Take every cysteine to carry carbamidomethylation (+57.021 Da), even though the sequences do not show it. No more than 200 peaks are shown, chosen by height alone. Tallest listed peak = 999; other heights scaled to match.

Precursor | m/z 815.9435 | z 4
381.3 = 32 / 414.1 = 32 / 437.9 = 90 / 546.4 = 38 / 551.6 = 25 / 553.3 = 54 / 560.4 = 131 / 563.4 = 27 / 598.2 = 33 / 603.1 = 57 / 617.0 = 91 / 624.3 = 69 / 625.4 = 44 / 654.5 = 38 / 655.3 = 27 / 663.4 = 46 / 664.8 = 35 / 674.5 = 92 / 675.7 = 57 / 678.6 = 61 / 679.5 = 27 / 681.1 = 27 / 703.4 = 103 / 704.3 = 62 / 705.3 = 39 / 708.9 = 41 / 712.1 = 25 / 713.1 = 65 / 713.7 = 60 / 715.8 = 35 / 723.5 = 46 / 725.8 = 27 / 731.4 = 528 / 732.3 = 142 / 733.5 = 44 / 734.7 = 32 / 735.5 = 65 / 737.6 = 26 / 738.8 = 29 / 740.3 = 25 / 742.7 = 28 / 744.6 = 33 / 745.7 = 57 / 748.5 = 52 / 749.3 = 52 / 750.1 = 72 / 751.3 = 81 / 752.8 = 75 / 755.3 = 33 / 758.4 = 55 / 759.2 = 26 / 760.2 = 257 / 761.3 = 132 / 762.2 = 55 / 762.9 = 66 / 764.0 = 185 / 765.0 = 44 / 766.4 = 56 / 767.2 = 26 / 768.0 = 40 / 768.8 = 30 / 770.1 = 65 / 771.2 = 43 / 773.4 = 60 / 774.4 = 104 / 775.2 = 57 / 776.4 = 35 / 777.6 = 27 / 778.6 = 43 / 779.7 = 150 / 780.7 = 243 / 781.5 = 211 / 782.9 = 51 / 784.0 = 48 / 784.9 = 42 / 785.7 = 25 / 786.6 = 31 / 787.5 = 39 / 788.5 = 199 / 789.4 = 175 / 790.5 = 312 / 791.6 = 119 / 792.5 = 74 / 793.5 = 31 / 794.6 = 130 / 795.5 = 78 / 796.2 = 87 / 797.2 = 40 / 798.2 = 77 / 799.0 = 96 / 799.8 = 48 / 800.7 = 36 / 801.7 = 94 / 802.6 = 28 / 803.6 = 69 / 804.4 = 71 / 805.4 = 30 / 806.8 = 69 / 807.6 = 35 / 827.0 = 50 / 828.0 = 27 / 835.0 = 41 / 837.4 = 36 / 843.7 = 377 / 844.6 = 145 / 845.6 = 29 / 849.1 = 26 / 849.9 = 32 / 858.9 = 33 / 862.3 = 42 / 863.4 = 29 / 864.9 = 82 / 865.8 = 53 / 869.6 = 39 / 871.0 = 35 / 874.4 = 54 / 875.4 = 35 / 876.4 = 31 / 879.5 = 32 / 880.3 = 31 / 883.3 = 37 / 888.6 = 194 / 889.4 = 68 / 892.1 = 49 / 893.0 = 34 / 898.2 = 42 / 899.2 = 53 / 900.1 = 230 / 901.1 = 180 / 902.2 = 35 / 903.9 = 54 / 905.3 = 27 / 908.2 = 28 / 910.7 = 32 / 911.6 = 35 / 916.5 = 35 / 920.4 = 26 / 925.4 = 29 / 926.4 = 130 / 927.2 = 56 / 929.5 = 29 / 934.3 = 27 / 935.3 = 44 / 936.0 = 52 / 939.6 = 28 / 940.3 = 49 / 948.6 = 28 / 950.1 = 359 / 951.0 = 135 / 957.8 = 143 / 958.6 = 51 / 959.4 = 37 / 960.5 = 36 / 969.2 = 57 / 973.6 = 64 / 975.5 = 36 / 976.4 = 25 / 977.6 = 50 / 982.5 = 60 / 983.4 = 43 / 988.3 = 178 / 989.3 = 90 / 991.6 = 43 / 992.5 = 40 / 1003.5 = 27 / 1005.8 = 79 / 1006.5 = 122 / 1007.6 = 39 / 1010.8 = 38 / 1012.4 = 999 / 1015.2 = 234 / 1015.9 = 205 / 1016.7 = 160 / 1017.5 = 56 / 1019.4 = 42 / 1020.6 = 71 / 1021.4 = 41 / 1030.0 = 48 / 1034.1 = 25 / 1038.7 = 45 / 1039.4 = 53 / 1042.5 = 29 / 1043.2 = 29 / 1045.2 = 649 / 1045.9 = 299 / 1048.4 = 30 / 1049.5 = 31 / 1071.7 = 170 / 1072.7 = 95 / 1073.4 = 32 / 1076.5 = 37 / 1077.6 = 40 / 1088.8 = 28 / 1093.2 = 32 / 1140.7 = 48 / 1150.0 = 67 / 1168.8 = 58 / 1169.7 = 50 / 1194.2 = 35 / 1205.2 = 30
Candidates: {"KVADALANAAGHLDDLPGALSALSDLHAHKLR": "99%"}
Mods: none | Monoisotopic mass: 3259.7426 Da | Bonds covered: 10 of 31 | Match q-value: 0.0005 | Residues whose order the peaks leave open: V2-A3, A7-H12, P17-D25, L26-R32
Annotated peaks: 437.9 is y7^2, 560.4 is b12^2, 617.0 is b13^2, 674.5 is b14^2 or y12^2, 779.7 is y22^3 or b16-H2O^2, 788.5 is b16^2, 843.7 is y16^2, 888.6 is y26^3, 900.1 is y17^2, 926.4 is y27^3, 950.1 is y28^3, 957.8 is y18^2 or b20^2, 988.3 is y29^3, 1015.2 is y19^2, 1045.2 is y31^3, 1071.7 is y20^2

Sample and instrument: The enzyme used for digestion was trypsin. The method of fragmentation was CID. The fragment scans are low resolution (about ±0.5 m/z).